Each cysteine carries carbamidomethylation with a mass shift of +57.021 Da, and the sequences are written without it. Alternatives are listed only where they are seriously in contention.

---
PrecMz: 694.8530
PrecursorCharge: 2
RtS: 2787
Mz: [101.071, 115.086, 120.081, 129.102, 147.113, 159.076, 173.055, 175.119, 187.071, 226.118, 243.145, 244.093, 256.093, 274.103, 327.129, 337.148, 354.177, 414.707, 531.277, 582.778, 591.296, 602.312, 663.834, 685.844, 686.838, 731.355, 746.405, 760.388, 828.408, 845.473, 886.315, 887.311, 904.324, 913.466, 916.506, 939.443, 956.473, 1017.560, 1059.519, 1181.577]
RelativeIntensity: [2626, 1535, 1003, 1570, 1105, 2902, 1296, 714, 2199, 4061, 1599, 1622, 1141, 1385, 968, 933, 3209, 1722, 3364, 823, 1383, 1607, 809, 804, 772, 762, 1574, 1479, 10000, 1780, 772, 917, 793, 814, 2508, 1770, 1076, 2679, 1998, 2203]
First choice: N(+0.98)GAQTAVDEINKK
Reliability: very high
Elemental formula: C57H97N17O23
Calculated mass: 1387.6943 Da
Precursor error: -2.1 ppm
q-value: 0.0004
Measured neutral mass: 1387.691 Da
Order not fixed by the main ion series: N1-G2, D8-K12
Explained peaks: [(101.071, "immonium Q"), (129.102, "y1-18"), (147.113, "y1"), (173.055, "b2"), (244.093, "b3"), (685.844, "prec-18^2+"), (746.405, "y6"), (845.473, "y7"), (916.506, "y8"), (1017.560, "y9")]

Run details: The protease used was trypsin. Instrument and fragmentation method: Orbitrap Exploris 480, HCD.